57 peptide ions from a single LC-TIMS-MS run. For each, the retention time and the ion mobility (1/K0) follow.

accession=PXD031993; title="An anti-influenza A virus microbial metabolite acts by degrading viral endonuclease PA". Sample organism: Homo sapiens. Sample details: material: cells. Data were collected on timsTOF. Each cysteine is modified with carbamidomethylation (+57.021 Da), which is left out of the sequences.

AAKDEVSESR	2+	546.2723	6.5	0.872
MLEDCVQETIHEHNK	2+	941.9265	27.1	1.156
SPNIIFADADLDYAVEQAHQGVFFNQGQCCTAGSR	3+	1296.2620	79.3	1.147
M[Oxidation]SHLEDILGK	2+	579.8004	30.7	0.952
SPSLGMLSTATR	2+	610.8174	41.0	0.922
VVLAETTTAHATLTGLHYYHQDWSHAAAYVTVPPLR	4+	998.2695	63.9	1.136
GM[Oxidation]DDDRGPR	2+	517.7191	4.9	0.837
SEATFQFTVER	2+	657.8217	43.9	0.939
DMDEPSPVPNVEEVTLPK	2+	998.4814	61.8	1.179
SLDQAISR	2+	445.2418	15.7	0.785
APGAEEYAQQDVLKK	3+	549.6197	23.2	0.834
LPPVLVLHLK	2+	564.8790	58.2	0.946
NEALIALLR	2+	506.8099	63.1	0.875
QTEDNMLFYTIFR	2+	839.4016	82.2	1.081
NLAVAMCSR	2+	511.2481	24.3	0.852
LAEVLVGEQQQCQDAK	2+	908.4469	30.9	1.114
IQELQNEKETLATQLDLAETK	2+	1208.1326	49.9	1.319
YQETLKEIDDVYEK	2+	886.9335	37.2	1.162
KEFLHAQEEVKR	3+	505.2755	8.3	0.800
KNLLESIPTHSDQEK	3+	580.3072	26.5	0.862
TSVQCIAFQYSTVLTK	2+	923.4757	67.0	1.154
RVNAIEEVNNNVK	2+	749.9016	17.9	1.032
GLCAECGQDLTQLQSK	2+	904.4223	34.5	1.112
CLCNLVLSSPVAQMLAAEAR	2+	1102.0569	86.6	1.255
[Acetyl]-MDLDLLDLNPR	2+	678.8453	88.3	1.008
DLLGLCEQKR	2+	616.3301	33.6	0.963
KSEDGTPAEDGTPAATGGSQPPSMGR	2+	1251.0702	17.4	1.256
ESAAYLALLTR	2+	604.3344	60.8	0.925
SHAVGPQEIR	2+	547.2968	9.4	0.881
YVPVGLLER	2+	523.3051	48.3	0.879
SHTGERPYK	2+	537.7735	3.6	0.852
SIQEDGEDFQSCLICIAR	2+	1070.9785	64.4	1.219
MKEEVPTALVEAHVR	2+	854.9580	35.1	1.122
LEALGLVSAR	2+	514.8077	46.1	0.872
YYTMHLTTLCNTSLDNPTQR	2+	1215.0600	49.2	1.288
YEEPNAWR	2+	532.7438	22.8	0.865
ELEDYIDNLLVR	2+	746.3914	79.2	1.019
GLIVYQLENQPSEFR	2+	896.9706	61.2	1.139
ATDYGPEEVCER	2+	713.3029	19.5	0.982
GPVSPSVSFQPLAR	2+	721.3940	49.6	0.977
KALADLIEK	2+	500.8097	29.3	0.850
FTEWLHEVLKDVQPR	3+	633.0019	67.5	0.906
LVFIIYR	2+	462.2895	67.1	0.815
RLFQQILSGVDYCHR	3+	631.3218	48.3	0.900
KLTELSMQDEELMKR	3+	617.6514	34.2	0.892
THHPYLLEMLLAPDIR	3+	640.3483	75.7	0.869
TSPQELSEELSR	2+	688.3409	36.4	0.982
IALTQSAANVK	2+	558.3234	22.9	0.905
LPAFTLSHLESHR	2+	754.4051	40.5	1.059
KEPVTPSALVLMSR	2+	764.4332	47.6	1.045
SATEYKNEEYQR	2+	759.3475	7.5	1.056
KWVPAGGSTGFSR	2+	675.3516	23.1	0.965
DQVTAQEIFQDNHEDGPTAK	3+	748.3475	36.9	0.929
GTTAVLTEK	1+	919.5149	13.2	1.222
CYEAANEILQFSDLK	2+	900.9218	69.0	1.122
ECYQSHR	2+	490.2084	4.2	0.802
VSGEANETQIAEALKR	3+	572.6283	32.2	0.860